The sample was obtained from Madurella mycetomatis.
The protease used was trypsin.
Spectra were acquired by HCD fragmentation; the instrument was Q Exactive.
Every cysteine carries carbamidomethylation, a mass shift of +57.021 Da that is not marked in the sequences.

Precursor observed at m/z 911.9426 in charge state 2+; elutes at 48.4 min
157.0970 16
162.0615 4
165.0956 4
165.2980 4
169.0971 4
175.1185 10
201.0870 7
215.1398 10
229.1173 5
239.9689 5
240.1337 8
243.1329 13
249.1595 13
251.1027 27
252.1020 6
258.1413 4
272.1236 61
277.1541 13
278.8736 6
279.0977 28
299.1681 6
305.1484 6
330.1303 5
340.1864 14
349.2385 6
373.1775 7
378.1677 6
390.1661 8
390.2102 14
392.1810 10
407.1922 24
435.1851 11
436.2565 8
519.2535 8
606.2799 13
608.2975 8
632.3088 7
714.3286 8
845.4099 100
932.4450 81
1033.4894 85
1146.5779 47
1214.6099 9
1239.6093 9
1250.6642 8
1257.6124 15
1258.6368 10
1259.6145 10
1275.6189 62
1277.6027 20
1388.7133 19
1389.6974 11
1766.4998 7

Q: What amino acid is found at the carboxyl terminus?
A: That is arginine (R).

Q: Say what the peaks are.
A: 175.1185 (y1 +R) | 390.2102 (y3 +QS) | 519.2535 (y4 +E) | 606.2799 (y5 +S) | 845.4099 (y8 +PAA) | 932.4450 (y9 +S) | 1033.4894 (y10 +T) | 1275.6189 (y12 +EL) | 1388.7133 (y13 +I) | 157.0970 (b2 +GV) | 272.1236 (b3 +D) | 435.1851 (b4 +Y) | 1146.5779 (b11) | 373.1775 (y3-NH3) | 1257.6124 (y12-H2O) | 407.1922 (a4) | 169.0971 (internal-PA) | 215.1398 (internal-LT) | 240.1337 (internal-PAA) | 243.1329 (internal-IE) | 249.1595 (internal-YI-CO) | 251.1027 (internal-DY-CO) | 277.1541 (internal-YI) | 279.0977 (internal-DY) | 378.1677 (internal-VDY) | 392.1810 (internal-DYI)

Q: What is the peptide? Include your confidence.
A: GVDYIELTSPAASEQSR, 99%

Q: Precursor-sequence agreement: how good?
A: With a calculated m/z of 911.9445, the error comes to -2.1 ppm.

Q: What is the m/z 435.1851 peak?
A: m/z 435.1851 corresponds to b4, i.e. the first 4 residues (GVDY), charge 1+.